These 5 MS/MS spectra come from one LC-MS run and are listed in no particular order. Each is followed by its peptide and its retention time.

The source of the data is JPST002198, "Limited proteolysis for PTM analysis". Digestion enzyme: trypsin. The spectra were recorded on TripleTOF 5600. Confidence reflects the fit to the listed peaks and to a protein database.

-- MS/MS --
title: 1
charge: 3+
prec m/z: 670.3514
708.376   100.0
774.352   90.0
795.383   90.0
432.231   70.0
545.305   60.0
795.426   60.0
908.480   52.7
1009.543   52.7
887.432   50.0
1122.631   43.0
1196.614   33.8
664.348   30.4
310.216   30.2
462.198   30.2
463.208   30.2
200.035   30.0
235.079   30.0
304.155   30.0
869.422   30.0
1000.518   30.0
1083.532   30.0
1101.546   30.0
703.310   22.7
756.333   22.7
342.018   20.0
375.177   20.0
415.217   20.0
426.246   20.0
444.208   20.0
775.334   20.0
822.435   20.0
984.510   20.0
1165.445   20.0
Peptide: SM[Oxidation]LNPGSALLTLSYLGAER (confidence 0.98)
Ion assignments: [(708.376, "y6+"), (774.352, "b8+"), (545.305, "y5+"), (908.480, "y8+"), (1009.543, "y9+"), (887.432, "b9+"), (1122.631, "y10+"), (1196.614, "b12-H2O+"), (664.348, "parent-H2O+++"), (462.198, "b4+"), (304.155, "y2+"), (869.422, "b9-H2O+"), (1000.518, "b10+"), (1083.532, "b11-H2O+"), (1101.546, "b11+"), (703.310, "b7+"), (756.333, "b8-H2O+"), (822.435, "y16-H2O++")]
RT: 51.5 min

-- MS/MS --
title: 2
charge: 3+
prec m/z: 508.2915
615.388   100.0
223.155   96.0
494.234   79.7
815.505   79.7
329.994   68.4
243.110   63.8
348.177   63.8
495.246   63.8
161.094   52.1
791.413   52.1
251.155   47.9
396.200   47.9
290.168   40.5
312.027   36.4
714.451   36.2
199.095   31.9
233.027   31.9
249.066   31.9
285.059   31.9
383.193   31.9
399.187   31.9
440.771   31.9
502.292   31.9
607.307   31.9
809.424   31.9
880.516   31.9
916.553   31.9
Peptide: HIDQITTVLNQLK (confidence 0.99)
Ion assignments: [(615.388, "y5+"), (223.155, "a2+"), (494.234, "b4+"), (815.505, "y7+"), (243.110, "internal-NQ"), (791.413, "b7-H2O+"), (251.155, "b2+"), (714.451, "y6+"), (809.424, "b7+"), (916.553, "y8+")]
RT: 39.7 min

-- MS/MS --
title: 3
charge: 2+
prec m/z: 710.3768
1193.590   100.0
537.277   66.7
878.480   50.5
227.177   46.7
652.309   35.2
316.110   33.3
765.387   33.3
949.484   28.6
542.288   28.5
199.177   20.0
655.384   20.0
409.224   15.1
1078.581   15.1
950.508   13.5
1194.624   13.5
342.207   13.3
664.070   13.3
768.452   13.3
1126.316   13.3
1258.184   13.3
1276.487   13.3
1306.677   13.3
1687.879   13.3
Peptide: LIDEALLDQYAR (confidence 0.99)
Ion assignments: [(1193.590, "y10+"), (537.277, "y4+"), (878.480, "y7+"), (227.177, "b2+"), (652.309, "y5+"), (765.387, "y6+"), (542.288, "b5+"), (409.224, "y3+"), (342.207, "b3+"), (768.452, "b7+"), (1306.677, "y11+")]
RT: 40.8 min

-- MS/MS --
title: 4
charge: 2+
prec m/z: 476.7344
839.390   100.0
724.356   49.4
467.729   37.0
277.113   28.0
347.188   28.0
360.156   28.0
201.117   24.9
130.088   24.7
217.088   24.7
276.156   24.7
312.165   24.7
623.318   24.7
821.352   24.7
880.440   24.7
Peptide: LDTFEAEK (confidence 0.99)
Ion assignments: [(839.390, "y7+"), (724.356, "y6+"), (467.729, "parent-H2O++"), (347.188, "y3+"), (130.088, "y1-NH3+"), (276.156, "y2+"), (821.352, "y7-H2O+")]
RT: 20.9 min

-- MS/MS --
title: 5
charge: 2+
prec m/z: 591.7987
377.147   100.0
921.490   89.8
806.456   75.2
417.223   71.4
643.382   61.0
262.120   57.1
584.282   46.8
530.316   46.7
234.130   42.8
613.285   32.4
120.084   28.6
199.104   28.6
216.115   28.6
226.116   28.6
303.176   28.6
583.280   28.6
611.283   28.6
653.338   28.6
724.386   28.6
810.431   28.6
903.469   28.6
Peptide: NFDYLLNQR (confidence 0.99)
Ion assignments: [(377.147, "b3+"), (921.490, "y7+"), (806.456, "y6+"), (417.223, "y3+"), (643.382, "y5+"), (262.120, "b2+"), (120.084, "immonium F"), (303.176, "y2+"), (583.280, "parent-NH3++"), (903.469, "y7-H2O+")]
RT: 36.1 min